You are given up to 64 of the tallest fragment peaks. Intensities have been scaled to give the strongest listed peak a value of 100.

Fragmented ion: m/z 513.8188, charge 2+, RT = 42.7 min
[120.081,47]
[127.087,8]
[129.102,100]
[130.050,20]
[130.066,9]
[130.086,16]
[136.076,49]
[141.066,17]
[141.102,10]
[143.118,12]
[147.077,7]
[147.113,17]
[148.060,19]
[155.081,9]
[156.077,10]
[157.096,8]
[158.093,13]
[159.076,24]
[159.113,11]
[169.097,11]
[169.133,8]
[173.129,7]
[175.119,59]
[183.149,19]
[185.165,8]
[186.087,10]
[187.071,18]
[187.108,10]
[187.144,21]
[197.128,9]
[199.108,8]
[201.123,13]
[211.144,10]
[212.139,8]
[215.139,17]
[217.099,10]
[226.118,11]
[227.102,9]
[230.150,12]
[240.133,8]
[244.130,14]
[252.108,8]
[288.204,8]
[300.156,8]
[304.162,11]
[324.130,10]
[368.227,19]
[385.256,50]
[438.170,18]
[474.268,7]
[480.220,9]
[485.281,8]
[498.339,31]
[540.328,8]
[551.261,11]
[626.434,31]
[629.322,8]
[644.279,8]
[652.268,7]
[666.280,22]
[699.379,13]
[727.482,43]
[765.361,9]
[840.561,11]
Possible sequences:
1) KTAIDLPIR, probability 98%
Mods: none; Formula: C46H83N13O13; Calculated mass: 1025.6233 Da; Error: -0.3 ppm; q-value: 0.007; Observed mass: 1025.623 Da
Peak assignments:
[120.081,47] [?]
[127.087,8] [?]
[129.102,100] [?]
[130.050,20] [?]
[130.066,9] [?]
[130.086,16] [?]
[136.076,49] [?]
[141.066,17] [?]
[141.102,10] [?]
[143.118,12] [?]
[147.077,7] [?]
[147.113,17] [?]
[148.060,19] [?]
[155.081,9] [?]
[156.077,10] [?]
[157.096,8] [?]
[158.093,13] [y1-17]
[159.076,24] [?]
[159.113,11] [?]
[169.097,11] [?]
[169.133,8] [?]
[173.129,7] [?]
[175.119,59] [y1]
[183.149,19] [?]
[185.165,8] [?]
[186.087,10] [?]
[187.071,18] [?]
[187.108,10] [?]
[187.144,21] [?]
[197.128,9] [?]
[199.108,8] [?]
[201.123,13] [?]
[211.144,10] [?]
[212.139,8] [b2-18]
[215.139,17] [?]
[217.099,10] [?]
[226.118,11] [?]
[227.102,9] [?]
[230.150,12] [b2]
[240.133,8] [?]
[244.130,14] [?]
[252.108,8] [?]
[288.204,8] [y2]
[300.156,8] [?]
[304.162,11] [?]
[324.130,10] [?]
[368.227,19] [y3-17]
[385.256,50] [y3]
[438.170,18] [?]
[474.268,7] [?]
[480.220,9] [?]
[485.281,8] [?]
[498.339,31] [y4]
[540.328,8] [?]
[551.261,11] [?]
[626.434,31] [?]
[629.322,8] [?]
[644.279,8] [?]
[652.268,7] [?]
[666.280,22] [?]
[699.379,13] [?]
[727.482,43] [?]
[765.361,9] [?]
[840.561,11] [?]

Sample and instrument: Conditions of this sample: material: conidial surface peptides (trypsin shaving); medium: potato dextrose agar. Digest: trypsin. The mass spectrometer used for acquisition was Q Exactive HF.